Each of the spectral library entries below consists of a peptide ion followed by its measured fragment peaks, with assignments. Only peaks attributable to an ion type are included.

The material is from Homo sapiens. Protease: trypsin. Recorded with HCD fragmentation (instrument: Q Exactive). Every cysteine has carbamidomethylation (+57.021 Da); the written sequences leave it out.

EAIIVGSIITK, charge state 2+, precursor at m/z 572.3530
84.04	8	immonium E-H2O
84.08	12	immonium K-NH3
86.10	100	immonium L/I
102.06	7	a1
129.10	16	y1-H2O
130.09	7	y1-NH3
147.11	11	y1
157.13	6	int(AI-CO)
173.09	8	a2
183.08	5	b2-H2O
185.13	4	int(AI)
185.16	5	int(IV-CO)
197.13	5	int(IT-H2O)
199.18	8	int(II-CO)
201.09	19	b2
201.12	3	int(SI)
213.16	3	int(IV)
215.14	2	int(IT)
227.17	3	int(II)
230.15	2	y2-H2O
240.13	4	int(GSI-H2O)
248.16	8	y2
258.14	6	int(GSI)
296.16	4	b3-H2O
314.17	7	b3
357.21	3	int(IVGS)
361.24	6	y3
371.23	3	int(GSII)
409.24	2	b4-H2O
618.38	10	y6
717.45	11	y7
830.53	7	y8
Chance of being right: 0.99

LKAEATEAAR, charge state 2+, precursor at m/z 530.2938
74.06	10	immonium T
84.04	6	immonium E-H2O
84.08	45	immonium K-NH3
86.10	50	immonium L/I
101.11	4	immonium K
102.06	9	immonium E
112.09	7	immonium R-NH3
158.09	8	y1-NH3
175.12	45	y1
225.16	5	b2-NH3
242.19	14	b2
246.16	3	y2
295.21	3	b3-H2O
313.22	7	b3
317.19	9	y3
446.23	3	y4
465.24	5	y9-NH3++
473.75	18	y9++
547.29	9	y5
618.32	23	y6
729.35	3	y7-H2O
747.36	25	y7
800.39	4	y8-H2O
818.40	100	y8
Chance of being right: 0.99

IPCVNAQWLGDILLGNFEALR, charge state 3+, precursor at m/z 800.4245
171.11	6	int(LG)
175.12	43	y1
183.15	6	a2
199.18	8	int(IL-CO)
201.12	19	int(DI-CO)
211.14	5	b2
227.18	4	int(IL)
229.12	5	int(DI)
286.14	14	int(LGD)
342.20	5	int(DIL)
359.24	15	y3
470.25	4	b4
488.28	7	y4
542.24	5	int(PCVNA)
670.30	7	int(PCVNAQ)
749.39	16	y6
783.38	41	b7
806.41	100	y7
919.49	53	y8
952.44	8	b8-NH3
969.46	22	b8
1032.58	25	y9
1082.55	7	b9
1254.59	37	b11
1317.71	14	y12
Chance of being right: 0.98

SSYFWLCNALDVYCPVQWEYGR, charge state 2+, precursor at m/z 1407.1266
320.12	14	b3-H2O
334.15	15	int(FW)
338.13	16	b3
395.20	42	y3
467.19	10	b4-H2O
485.21	9	b4
497.22	8	int(YFW)
524.25	14	y4
653.27	9	b5-H2O
671.28	13	b5
710.33	36	y5
784.37	11	b6
838.38	20	y6
1034.51	100	y8
1194.54	72	y9
1357.60	89	b11
1456.68	64	b12
1571.70	49	y12
1684.78	41	y13
1755.80	35	y14
1869.86	36	y15
2029.92	62	y16
2142.95	35	y17
Chance of being right: 0.99

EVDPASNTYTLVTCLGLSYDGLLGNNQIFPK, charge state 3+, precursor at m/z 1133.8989
244.17	100	y2
245.13	4	int(FP)
256.13	4	int(PAS)
262.08	7	int(TC)
284.12	4	int(DPA)
326.13	12	b3-H2O
331.14	12	int(CLG)
356.19	3	int(NQI)
357.15	4	int(NNQ)
370.17	7	int(PASN)
391.23	58	y3
414.17	10	int(GNNQ)
423.19	4	b4-H2O
432.19	7	int(TCLG)
494.22	7	b5-H2O
504.32	9	y4
632.38	6	y5
713.30	3	b7
746.41	9	y6
796.35	4	b8-H2O
814.36	4	b8
860.46	11	y7
917.48	60	y8
960.41	4	b9-NH3
977.42	9	b9
1030.56	31	y9
1060.46	10	b10-H2O
1061.45	7	b10-NH3
1078.48	13	b10
1173.55	10	b11-H2O
1174.53	4	b11-NH3
1191.55	14	b11
1200.68	19	y11
1272.61	8	b12-H2O
1290.62	9	b12
1298.68	4	y12-NH3
1315.71	15	y12
1373.66	4	b13-H2O
1478.75	11	y13
1565.79	17	y14
1735.88	8	y16
Chance of being right: 0.99